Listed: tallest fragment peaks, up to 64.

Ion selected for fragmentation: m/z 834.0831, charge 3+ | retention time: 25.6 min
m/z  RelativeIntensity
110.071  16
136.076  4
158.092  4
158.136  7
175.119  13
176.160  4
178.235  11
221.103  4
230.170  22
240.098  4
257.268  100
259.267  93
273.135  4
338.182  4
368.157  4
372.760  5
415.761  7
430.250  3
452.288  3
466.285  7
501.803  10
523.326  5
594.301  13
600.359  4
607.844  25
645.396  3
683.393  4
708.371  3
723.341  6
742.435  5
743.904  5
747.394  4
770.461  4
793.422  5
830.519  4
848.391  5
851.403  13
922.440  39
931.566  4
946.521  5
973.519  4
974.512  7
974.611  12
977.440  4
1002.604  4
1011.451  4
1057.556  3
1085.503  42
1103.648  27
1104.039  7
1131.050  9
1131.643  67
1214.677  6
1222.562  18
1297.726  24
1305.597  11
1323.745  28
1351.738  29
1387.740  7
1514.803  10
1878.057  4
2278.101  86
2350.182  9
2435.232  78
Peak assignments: {"immonium H": 110.071, "immonium Y": 136.076, "y1-NH3": 158.092, "y1": 175.119, "whole tag": 230.170, "y2": 338.182, "b4++": 415.761, "b5++": 466.285, "b6++": 501.803, "y4": 594.301, "b9++": 708.371, "y5": 723.341, "b4": 830.519, "y6": 851.403, "y7": 922.440, "b5": 931.566, "a6": 974.611, "b6": 1002.604, "y8": 1085.503, "a7": 1103.648, "b7": 1131.643, "b8-CH4SO": 1214.677, "y9": 1222.562, "y10-CH4SO": 1305.597, "b9-CH4SO": 1351.738, "b10-CH4SO": 1514.803}
Likeliest peptide: [TMT6plex]-GGK[TMT6plex]ETAEM[Oxidation]HYAQEQQYR (confidence 0.99)
PTMs: a TMT 6/10/11-plex tag on the N-terminus, a TMT 6/10/11-plex tag on K3 and oxidation on M8 | Theoretical neutral mass: 2499.2218 Da | Source protein: Uncharacterized protein YfkD (yfkD, O34579) | Protein positions: 131-147 | Order not fixed by the main ion series: G1-E4

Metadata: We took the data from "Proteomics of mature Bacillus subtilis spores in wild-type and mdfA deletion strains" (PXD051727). Origin (species): Bacillus subtilis PY79. The peptides result from digestion with trypsin. Note that the instrument was Orbitrap Fusion.